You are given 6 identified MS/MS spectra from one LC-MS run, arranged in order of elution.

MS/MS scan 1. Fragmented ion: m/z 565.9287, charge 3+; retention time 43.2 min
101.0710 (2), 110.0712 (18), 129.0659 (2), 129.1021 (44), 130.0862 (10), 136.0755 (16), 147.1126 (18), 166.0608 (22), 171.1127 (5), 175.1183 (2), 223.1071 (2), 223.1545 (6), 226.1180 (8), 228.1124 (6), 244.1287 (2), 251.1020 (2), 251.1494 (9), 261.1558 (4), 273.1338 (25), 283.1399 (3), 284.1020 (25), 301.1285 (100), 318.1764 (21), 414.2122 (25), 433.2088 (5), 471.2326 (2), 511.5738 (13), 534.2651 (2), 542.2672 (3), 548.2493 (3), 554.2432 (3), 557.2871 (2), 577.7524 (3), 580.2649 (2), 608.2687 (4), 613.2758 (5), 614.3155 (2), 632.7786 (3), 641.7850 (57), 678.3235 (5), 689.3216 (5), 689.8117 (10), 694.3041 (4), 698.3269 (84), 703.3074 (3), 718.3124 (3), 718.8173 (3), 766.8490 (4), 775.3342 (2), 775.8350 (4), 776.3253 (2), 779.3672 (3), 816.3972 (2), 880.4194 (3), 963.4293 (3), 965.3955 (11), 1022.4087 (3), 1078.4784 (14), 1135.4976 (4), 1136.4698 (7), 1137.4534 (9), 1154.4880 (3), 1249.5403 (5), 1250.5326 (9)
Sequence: YHLGASSDREFDGNK (99%)
Elemental formula: C72H106N22O26
Calculated monoisotopic mass: 1694.7649 Da
Share of listed intensity explained: 75%
Bond coverage: 10 of 14
Residues the ladder does not order: S6-E10
Fragment ions: 301.1285 (b2), 698.3269 (y13++), 641.7850 (y12++), 129.1021 (y1-H2O), 414.2122 (b3), 273.1338 (a2), 318.1764 (y3), 110.0712 (imm. H), 147.1126 (y1), 136.0755 (imm. Y), 511.5738 (y14+++), 689.8117 (b12++), 130.0862 (y1-NH3), 251.1494 (int(HL)), 223.1545 (int(HL-CO)), 433.2088 (y4), 689.3216 (y13-H2O++), 613.2758 (y11++), 171.1127 (int(LG)), 766.8490 (y14++), 775.8350 (b14++ iso1), 261.1558 (y2), 1154.4880 (y10), 718.8173 (b13++ iso1), 632.7786 (y12-H2O++), 542.2672 (b5), 577.7524 (y10++), 718.3124 (b13++), 963.4293 (y8-NH3), 244.1287 (y2-NH3), 775.3342 (b14++), 471.2326 (b4), 101.0710 (int(GA-CO)), 580.2649 (y5), 129.0659 (int(GA))

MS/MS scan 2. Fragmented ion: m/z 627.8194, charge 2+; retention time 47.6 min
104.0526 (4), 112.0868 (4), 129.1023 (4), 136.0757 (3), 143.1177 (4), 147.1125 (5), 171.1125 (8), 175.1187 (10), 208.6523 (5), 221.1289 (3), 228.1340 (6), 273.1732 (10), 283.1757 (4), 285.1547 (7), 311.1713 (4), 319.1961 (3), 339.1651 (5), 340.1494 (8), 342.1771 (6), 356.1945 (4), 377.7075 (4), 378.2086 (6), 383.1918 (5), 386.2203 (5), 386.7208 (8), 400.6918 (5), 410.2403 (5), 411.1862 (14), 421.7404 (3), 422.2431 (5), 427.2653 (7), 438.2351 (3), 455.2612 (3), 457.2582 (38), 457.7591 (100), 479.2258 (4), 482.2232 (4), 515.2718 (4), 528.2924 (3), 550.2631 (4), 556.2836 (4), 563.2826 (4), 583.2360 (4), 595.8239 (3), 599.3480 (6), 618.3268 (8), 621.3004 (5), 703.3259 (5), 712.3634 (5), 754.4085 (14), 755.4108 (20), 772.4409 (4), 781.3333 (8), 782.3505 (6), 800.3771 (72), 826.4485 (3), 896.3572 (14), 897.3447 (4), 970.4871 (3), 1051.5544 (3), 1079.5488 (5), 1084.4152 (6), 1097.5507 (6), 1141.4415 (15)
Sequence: VANGLPPASDDAK (99%)
Elemental formula: C53H87N15O20
Calculated monoisotopic mass: 1253.6252 Da
Share of listed intensity explained: 25%
Bond coverage: 6 of 12
Residues the ladder does not order: V1-A2, P7-A12
Fragment ions: 800.3771 (y8), 171.1125 (b2), 427.2653 (a5), 285.1547 (b3), 342.1771 (b4), 703.3259 (y7), 147.1125 (y1), 400.6918 (y8++), 129.1023 (y1-H2O), 356.1945 (int(ANGL)), 583.2360 (int(PPASDD)), 143.1177 (a2), 438.2351 (b5-NH3), 455.2612 (b5), 970.4871 (y10)
Likely interfering peptide: IGGMDC(+57.02)AAC(+57.02)ATK/2 at m/z 627.77, with 228.1340 (b3), 319.1961 (y3), 479.2258 (y4), 550.2631 (y5), 621.3004 (y6), 781.3333 (y7), 896.3572 (y8), 1084.4152 (y10), 1141.4415 (y11)

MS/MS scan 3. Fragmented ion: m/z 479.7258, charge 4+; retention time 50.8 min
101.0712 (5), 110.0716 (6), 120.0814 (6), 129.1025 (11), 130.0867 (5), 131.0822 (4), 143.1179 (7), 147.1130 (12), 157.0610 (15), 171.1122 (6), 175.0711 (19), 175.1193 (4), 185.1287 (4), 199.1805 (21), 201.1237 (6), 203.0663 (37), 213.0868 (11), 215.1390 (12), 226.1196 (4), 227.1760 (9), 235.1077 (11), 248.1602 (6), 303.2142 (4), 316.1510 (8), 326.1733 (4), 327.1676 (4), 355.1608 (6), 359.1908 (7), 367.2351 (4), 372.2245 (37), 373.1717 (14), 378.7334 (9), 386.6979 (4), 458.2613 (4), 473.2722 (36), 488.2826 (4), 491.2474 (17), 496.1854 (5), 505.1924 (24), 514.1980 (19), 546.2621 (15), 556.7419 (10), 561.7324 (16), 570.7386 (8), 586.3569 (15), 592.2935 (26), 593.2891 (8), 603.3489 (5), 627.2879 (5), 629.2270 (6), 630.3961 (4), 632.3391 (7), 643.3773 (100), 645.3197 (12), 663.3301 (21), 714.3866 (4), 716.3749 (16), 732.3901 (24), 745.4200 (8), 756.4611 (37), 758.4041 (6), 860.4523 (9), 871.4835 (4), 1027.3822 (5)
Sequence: DFNHDSHSSILATDQTK (99%)
Elemental formula: C80H122N24O31
Calculated monoisotopic mass: 1914.8708 Da
Share of listed intensity explained: 30%
Bond coverage: 9 of 16
Residues the ladder does not order: D1-H4, S6-S9, D14-Q15
Fragment ions: 592.2935 (y5), 505.1924 (b9-H2O++), 663.3301 (y6), 514.1980 (b4), 491.2474 (y4), 561.7324 (b10-H2O++), 645.3197 (y6-H2O), 147.1130 (y1), 129.1025 (y1-H2O), 235.1077 (a2), 570.7386 (b10++), 359.1908 (y3-NH3), 120.0814 (imm. F), 248.1602 (y2), 110.0716 (imm. H), 629.2270 (b5), 758.4041 (y7-H2O), 1027.3822 (b9), 130.0867 (y1-NH3), 627.2879 (b11++), 496.1854 (b4-H2O), 101.0712 (imm. Q), 871.4835 (y8-H2O)
Likely interfering peptide: SDLGITPQK/2 at m/z 479.76, with 203.0663 (b2), 316.1510 (b3), 372.2245 (y3), 373.1717 (b4), 473.2722 (y4), 586.3569 (y5), 643.3773 (y6), 756.4611 (y7)

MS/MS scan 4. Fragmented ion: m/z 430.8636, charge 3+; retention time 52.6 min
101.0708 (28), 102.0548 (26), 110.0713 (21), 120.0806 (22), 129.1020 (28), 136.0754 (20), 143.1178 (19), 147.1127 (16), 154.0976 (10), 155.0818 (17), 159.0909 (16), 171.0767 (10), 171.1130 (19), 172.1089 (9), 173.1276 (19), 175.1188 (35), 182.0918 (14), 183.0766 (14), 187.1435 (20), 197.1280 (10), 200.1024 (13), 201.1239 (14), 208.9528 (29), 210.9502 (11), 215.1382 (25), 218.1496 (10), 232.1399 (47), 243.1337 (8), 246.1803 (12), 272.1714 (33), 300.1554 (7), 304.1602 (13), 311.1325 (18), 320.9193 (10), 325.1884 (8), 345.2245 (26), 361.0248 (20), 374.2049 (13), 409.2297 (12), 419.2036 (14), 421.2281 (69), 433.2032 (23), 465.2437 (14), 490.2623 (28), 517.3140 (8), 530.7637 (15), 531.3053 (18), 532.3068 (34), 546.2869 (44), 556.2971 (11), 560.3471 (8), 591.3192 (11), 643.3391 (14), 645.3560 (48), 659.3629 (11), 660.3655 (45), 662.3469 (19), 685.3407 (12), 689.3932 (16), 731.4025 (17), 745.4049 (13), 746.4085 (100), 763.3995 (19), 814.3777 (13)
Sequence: M(+15.99)SELEEFHPR (90%)
Elemental formula: C55H83N15O19S
Calculated monoisotopic mass: 1289.5710 Da
Share of listed intensity explained: 15%
Bond coverage: 6 of 9
Residues the ladder does not order: M1-L4
Fragment ions: 175.1188 (y1), 272.1714 (y2), 102.0548 (imm. E), 120.0806 (imm. F), 110.0713 (imm. H), 814.3777 (y6), 409.2297 (y3), 685.3407 (y5), 556.2971 (y4), 171.0767 (b2-CH4SO)

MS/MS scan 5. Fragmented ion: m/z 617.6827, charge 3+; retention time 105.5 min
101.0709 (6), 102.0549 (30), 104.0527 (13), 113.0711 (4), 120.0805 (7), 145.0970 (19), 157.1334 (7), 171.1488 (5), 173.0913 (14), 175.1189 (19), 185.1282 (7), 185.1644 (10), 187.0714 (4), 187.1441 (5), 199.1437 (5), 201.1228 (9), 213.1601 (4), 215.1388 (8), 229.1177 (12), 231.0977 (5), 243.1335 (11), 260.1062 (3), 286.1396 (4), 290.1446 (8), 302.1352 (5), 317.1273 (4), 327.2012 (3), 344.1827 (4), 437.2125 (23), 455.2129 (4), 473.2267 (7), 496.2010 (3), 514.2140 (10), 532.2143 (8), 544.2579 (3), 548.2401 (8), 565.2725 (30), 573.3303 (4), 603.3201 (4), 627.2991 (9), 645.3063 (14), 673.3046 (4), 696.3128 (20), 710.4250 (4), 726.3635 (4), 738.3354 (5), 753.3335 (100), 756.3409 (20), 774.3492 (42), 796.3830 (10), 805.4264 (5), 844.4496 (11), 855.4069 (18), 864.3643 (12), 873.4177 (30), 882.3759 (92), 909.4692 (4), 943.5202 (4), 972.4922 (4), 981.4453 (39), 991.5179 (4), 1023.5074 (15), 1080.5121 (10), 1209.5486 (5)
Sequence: IAIGQLNPTVGDVAGNLAK (90%)
Elemental formula: C81H139N23O26
Calculated monoisotopic mass: 1850.0262 Da
Share of listed intensity explained: 6%
Bond coverage: 5 of 18
Residues the ladder does not order: I1-A2, I3-N7, P8-T9, G11-V13, A14-K19
Fragment ions: 844.4496 (y9), 201.1228 (y2-NH3), 157.1334 (a2), 185.1282 (b2), 101.0709 (imm. Q), 573.3303 (y6), 943.5202 (y10), 710.4250 (b7)
Likely interfering peptide: TAETELEVVEGMQFDR/3 at m/z 618.62, with 173.0913 (b2), 175.1189 (y1), 290.1446 (y2), 302.1352 (b3), 437.2125 (y3), 565.2725 (y4), 645.3063 (b6), 696.3128 (y5), 753.3335 (y6), 774.3492 (b7), 873.4177 (b8), 882.3759 (y7), 972.4922 (b9), 981.4453 (y8), 1080.5121 (y9), 1209.5486 (y10)

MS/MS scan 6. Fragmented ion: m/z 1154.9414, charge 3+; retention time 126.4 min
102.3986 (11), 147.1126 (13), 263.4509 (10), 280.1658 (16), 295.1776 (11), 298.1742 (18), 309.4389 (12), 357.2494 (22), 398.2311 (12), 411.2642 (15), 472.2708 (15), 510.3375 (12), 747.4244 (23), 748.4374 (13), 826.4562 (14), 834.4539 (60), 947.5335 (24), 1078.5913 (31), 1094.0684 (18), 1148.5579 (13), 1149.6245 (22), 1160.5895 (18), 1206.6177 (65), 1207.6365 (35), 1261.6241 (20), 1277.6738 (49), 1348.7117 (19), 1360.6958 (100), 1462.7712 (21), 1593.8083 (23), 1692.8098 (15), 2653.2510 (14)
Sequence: SIGTTSTQKDEIVPSLIVMNAAGAMLSGDTLTLK (90%)
Elemental formula: C148H256N38O52S2
Calculated monoisotopic mass: 3461.7997 Da
Share of listed intensity explained: 68%
Bond coverage: 14 of 33
Species: Rhizobium johnstonii
Residues the ladder does not order: S1-E11, P14-V18, G28-L33
Fragment ions: 1360.6958 (b13), 1206.6177 (y12), 834.4539 (y8), 1277.6738 (y13), 1078.5913 (y10), 947.5335 (y9), 1593.8083 (y16), 747.4244 (y7), 1149.6245 (y11), 1462.7712 (y15), 1261.6241 (b12), 1348.7117 (y14), 298.1742 (int(PSL)), 280.1658 (int(PSL-H2O)), 147.1126 (y1), 1148.5579 (b11)

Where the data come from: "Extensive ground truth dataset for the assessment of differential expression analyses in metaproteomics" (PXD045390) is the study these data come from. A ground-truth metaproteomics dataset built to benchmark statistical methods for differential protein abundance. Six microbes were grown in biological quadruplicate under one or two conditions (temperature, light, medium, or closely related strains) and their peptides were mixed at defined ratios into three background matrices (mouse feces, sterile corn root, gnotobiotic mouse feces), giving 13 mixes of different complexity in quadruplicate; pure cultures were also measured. Protein cleavage by trypsin. Precursors were fragmented using HCD; instrument: Orbitrap Exploris 480.